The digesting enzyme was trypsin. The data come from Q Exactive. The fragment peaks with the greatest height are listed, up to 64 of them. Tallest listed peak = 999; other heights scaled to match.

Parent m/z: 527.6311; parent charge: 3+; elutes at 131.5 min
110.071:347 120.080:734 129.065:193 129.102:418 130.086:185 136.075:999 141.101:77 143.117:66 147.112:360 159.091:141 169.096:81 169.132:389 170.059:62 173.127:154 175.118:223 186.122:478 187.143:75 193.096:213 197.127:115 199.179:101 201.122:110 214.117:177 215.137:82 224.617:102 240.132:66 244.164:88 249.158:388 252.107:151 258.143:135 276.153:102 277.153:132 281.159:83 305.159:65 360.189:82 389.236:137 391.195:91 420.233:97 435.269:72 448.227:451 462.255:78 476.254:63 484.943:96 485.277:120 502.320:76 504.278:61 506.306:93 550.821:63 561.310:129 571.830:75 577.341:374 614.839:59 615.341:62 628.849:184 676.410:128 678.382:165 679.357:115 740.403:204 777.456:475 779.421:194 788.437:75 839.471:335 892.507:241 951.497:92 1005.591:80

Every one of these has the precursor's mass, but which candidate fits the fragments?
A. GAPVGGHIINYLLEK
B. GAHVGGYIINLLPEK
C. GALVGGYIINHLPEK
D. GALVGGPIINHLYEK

Final answer: A, GAPVGGHIINYLLEK. Matching the b and y ions to the spectrum gives 11 for A, 3 for B, 3 for C and 5 for D.

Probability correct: 85%
Not ruled out: GAPVGGHILNYLLEK (15%)
Marked peaks (top candidate): 110.071 [imm(H)] | 129.065 [b2] | 129.102 [y1-H2O] | 130.086 [y1-NH3] | 136.075 [imm(Y)] | 147.112 [y1] | 214.117 [int VGG] | 252.107 [int GGH] | 258.143 [y2-H2O] | 276.153 [y2] | 389.236 [y3] | 391.195 [int INY] | 448.227 [int PVGGH] | 484.943 [y13^3] | 485.277 [y13^3+i] | 502.320 [y4] | 504.278 [int IINY] | 561.310 [int PVGGHI] | 571.830 [y9^2] | 628.849 [y11^2] | 678.382 [y12^2] | 779.421 [y6] | 892.507 [y7] | 1005.591 [y8]